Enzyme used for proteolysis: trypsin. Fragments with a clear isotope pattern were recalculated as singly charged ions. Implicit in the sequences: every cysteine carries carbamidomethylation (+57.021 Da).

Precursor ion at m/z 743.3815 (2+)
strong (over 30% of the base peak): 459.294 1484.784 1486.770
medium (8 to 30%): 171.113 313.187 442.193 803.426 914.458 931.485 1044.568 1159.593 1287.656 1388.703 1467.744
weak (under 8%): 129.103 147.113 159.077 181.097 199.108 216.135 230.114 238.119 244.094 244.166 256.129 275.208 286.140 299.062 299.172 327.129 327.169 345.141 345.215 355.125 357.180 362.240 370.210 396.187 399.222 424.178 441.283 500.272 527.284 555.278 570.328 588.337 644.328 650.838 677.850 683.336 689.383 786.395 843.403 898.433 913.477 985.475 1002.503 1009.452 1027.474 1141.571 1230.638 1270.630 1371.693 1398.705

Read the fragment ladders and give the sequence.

Precursor m/z = 743.3815, charge = 2+, neutral mass = 1484.748 Da.

y-ion series, C-terminus onward, starting at 19.018 (water plus a proton):
y1 147.113: +128.095 = K
y2 275.208: +128.095 = K
y3 362.240: +87.032 = S
y4 459.294: +97.054 = P
y5 588.337: +129.043 = E
y6 689.383: +101.046 = T
y7 803.426: +114.043 = N
y8 931.485: +128.059 = Q
y9 1044.568: +113.083 = L/I
y10 1159.593: +115.025 = D
y11 1230.638: +71.045 = A
y12 1287.656: +57.018 = G
y13 1388.703: +101.047 = T
From the final y ion to the full peptide (MH+): 97.05 = P

b series read N-terminus first; origin at a proton (1.007):
b2 199.108: +198.101 = possibly P + T
b3 256.129: +57.021 = G
b4 327.169: +71.040 = A
b5 442.193: +115.024 = D
b6 555.278: +113.085 = L/I
b7 683.336: +128.058 = Q
b9 898.433: +215.097 = possibly N + T, or Q + S
b10 1027.474: +129.041 = E

It matches PTGADIQNTEPSKK, which is 1484.747 Da by calculation. Telling L from I takes more than these masses.

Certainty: 99%
Ion assignments:
y1-H2O: 129.103
y1: 147.113
internal TG: 159.077
a2: 171.113
b2-H2O: 181.097
b2: 199.108
internal SK: 216.135
internal TGA: 230.114
b3-H2O: 238.119
internal GAD: 244.094
b3: 256.129
y2: 275.208
a4: 299.172
internal PSK: 313.187
internal NTE-H2O: 327.129
b4: 327.169
internal NTE: 345.141
y3-NH3: 345.215
internal DIQ: 357.180
y3: 362.240
y4-H2O: 441.283
b5: 442.193
y4: 459.294
a6: 527.284
b6: 555.278
y5-H2O: 570.328
y5: 588.337
y12²⁺: 644.328
b7: 683.336
y6: 689.383
y7-NH3: 786.395
y7: 803.426
b9: 898.433
y8-H2O: 913.477
y8-NH3: 914.458
y8: 931.485
b10-H2O: 1009.452
b10: 1027.474
y9: 1044.568
y10: 1159.593
y11: 1230.638
y12-NH3: 1270.630
y12: 1287.656
y13: 1388.703